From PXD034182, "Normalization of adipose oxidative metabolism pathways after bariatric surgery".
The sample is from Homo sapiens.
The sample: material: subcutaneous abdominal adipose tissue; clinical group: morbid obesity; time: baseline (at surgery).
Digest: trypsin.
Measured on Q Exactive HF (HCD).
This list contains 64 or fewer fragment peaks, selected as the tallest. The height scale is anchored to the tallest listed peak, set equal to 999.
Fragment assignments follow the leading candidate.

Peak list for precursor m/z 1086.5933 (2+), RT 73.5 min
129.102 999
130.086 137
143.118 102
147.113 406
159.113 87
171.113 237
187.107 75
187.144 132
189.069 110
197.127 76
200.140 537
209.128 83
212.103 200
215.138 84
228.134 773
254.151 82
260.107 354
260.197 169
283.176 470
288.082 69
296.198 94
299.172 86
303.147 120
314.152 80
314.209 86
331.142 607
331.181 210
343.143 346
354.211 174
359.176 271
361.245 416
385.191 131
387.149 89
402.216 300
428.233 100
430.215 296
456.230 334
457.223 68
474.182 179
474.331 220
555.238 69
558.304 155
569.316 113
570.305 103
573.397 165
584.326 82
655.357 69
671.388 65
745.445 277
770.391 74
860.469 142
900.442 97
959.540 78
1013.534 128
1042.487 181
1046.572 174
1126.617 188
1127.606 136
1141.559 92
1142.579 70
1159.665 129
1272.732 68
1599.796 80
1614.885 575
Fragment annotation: 129.102 -> y_1-H2O, 130.086 -> y_1-NH3, 143.118 -> a_2, 147.113 -> y_1, 159.113 -> internal SV-CO, 171.113 -> b_2, 187.107 -> internal SV, 187.144 -> internal IT-CO, 189.069 -> internal GM, 197.127 -> internal IT-H2O, 200.140 -> a_3, 212.103 -> internal PN, 215.138 -> internal IT, 228.134 -> b_3, 260.107 -> internal AGM, 260.197 -> y_2, 288.082 -> internal N[Deamidated]GD, 296.198 -> internal IIS-H2O, 314.209 -> internal IIS, 331.142 -> internal AGMA, 331.181 -> a_4, 343.143 -> internal PNM, 359.176 -> b_4, 361.245 -> y_3, 387.149 -> internal VN[Deamidated]GD, 402.216 -> a_5, 428.233 -> internal MAKP, 430.215 -> b_5, 456.230 -> internal PNMI, 474.331 -> y_4, 558.304 -> b_6, 569.316 -> internal PNMII, 573.397 -> y_5, 655.357 -> b_7, 671.388 -> y_6-NH3, 745.445 -> y_7, 860.469 -> y_8, 900.442 -> b_9, 959.540 -> y_9, 1013.534 -> b_10, 1046.572 -> y_10, 1126.617 -> b_11, 1159.665 -> y_11, 1272.732 -> y_12, 1599.796 -> b_16, 1614.885 -> y_15
Suggested sequence: VAGMAKPNMIISVN[Deamidated]GDVITIK [almost certain, 99%]
Molecular formula: C95H166N24O29S2
Calculated monoisotopic mass: 2171.1694 Da
Precursor mass error: +1.2 ppm
Backbone bonds with an ion: 17 of 20
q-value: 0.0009
Source protein: Fatty acid-binding protein, adipocyte (FABP4, P15090)
Position in protein: 33-53
Organism: Homo sapiens